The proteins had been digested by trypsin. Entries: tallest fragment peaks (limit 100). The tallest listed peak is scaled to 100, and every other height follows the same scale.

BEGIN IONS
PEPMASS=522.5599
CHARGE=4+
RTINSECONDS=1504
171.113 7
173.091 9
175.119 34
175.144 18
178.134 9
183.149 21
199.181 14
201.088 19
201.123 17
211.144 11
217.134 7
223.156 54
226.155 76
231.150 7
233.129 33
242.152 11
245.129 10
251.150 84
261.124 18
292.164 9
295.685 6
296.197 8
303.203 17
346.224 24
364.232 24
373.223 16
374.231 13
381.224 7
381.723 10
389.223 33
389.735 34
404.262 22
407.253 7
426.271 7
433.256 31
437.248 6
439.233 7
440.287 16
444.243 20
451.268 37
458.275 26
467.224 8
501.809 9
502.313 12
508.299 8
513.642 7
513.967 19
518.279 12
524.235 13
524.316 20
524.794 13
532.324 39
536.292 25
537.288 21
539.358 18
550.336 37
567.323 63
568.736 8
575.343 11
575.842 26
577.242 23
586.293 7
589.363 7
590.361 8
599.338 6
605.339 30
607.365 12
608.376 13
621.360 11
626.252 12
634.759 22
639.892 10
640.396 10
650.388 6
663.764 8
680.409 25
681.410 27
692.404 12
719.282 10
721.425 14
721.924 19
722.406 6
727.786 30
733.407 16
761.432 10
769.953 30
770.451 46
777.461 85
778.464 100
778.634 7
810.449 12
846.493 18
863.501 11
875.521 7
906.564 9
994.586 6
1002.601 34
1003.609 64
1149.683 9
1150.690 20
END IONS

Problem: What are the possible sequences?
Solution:
1. HLISVPYKFPKPLYTKR: 99%

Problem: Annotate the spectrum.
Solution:
y6: 777.461
b2: 251.150
y4: 567.323
a2: 223.156
b5-H2O: 532.324
b4: 451.268
b5: 550.336
y1: 175.119
y8: 1002.601
b4-H2O: 433.256
y5: 680.409
b3-H2O: 346.224
b3: 364.232
y3: 404.262
internal KFP: 373.223
b7: 810.449
y9²⁺: 575.343
internal PYKFPK: 761.432
y9: 1149.683
y8²⁺: 501.809
b4-H2O²⁺: 217.134
internal YKF: 439.233

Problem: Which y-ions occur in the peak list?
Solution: y1, y3, y4, y5, y6, y8 and y9.

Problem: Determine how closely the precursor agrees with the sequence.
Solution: We calculate m/z 522.5596, so the error is +0.6 ppm.

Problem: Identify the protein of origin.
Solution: Mucin-7 (MUC7, A0A8U0V1Y4, Mustela putorius), residues 62 to 78 (other genes whose proteins hold it: 1).

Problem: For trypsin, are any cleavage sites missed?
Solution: 2, after K8 and K16.